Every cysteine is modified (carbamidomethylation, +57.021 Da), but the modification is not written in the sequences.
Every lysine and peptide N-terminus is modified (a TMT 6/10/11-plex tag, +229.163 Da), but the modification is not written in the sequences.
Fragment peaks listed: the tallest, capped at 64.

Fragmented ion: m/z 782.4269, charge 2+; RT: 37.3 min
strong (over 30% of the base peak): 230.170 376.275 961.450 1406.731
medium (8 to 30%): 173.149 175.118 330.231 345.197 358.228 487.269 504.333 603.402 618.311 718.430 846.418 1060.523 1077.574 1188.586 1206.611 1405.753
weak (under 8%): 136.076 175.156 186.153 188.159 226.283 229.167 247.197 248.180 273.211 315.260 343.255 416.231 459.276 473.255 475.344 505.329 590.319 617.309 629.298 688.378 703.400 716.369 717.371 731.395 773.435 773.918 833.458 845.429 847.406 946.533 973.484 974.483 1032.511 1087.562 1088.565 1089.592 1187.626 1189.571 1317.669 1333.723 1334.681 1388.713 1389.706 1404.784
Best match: QEMLDDVQK
Reliability: 99%
Other contenders: n/a
Modifications: only the fixed ones | Molecular formula: C61[13C]8H116N14[15N]2O22S | Precursor mass error: +0.8 ppm | Bond coverage: 8 of 8 | Protein: Thyroid receptor-interacting protein 11 (TRIP11, Q15643) | Organism: Homo sapiens | Neutral mass: 1562.839 Da
Peak annotations: 376.275 y1 | 504.333 y2 | 603.402 y3 | 718.430 y4 | 833.458 y5 | 946.533 y6 | 1077.574 y7 | 1206.611 y8 | 358.228 b1 | 487.269 b2 | 618.311 b3 | 731.395 b4 | 846.418 b5 | 961.450 b6 | 1060.523 b7 | 1188.586 b8 | 330.231 a1 | 459.276 a2 | 590.319 a3 | 703.400 a4 | 773.918 parent-NH3++ | 230.170 cleaved tag

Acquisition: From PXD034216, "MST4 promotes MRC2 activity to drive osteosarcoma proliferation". Species sampled: Homo sapiens. The sample: strain: SaOS-2; material: osteosarcoma cells; tmt mix: MST4 overexpression and empty vector control, three replicates each. The digest was prepared with trypsin. The peptide ions were fragmented by HCD; the mass spectrometer was Orbitrap Fusion.